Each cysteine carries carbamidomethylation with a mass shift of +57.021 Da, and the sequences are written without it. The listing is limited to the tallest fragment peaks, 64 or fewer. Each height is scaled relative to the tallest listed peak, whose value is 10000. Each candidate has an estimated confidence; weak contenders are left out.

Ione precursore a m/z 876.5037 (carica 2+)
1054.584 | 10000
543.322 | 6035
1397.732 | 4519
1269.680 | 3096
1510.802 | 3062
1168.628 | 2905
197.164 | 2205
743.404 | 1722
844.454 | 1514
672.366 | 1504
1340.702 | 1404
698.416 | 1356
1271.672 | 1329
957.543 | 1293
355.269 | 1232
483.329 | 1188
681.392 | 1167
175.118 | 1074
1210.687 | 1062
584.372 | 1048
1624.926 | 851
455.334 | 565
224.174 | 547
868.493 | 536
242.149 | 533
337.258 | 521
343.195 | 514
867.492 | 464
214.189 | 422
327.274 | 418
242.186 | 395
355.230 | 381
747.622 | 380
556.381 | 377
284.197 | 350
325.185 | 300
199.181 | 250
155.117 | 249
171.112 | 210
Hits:
* KIIGATNPLTAEPGTIR, very high
Chemical formula: C77H134N22O24; Precursor mass error: -0.7 ppm; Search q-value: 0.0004; Order not fixed by the main ion series: K1-I2, P13-I16
Fragment assignments:
1054.584 | 10000 "y10"
543.322 | 6035 "y5"
1397.732 | 4519 "y14"
1269.680 | 3096 "y12"
1510.802 | 3062 "y15"
1168.628 | 2905 "y11"
197.164 | 2205 "?"
743.404 | 1722 "y7"
844.454 | 1514 "y8"
672.366 | 1504 "y6"
1340.702 | 1404 "y13"
698.416 | 1356 "b7"
1271.672 | 1329 "?"
957.543 | 1293 "y9"
355.269 | 1232 "b3"
483.329 | 1188 "b5"
681.392 | 1167 "b7-NH3"
175.118 | 1074 "y1"
1210.687 | 1062 "?"
584.372 | 1048 "b6"
1624.926 | 851 "?"
455.334 | 565 "a5"
224.174 | 547 "b2-H2O"
868.493 | 536 "?"
242.149 | 533 "int. IGA"
337.258 | 521 "b3-H2O"
343.195 | 514 "int. IGAT"
867.492 | 464 "p-H2O^2+"
214.189 | 422 "a2"
327.274 | 418 "a3"
242.186 | 395 "b2"
355.230 | 381 "int. IIGA"
747.622 | 380 "?"
556.381 | 377 "a6"
284.197 | 350 "int. IIG"
325.185 | 300 "int. NPL"
199.181 | 250 "?"
155.117 | 249 "?"
171.112 | 210 "int. IG"

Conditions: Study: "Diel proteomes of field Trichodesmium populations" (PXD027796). Digested with trypsin. Tandem mass spectra were obtained on Q Exactive HF.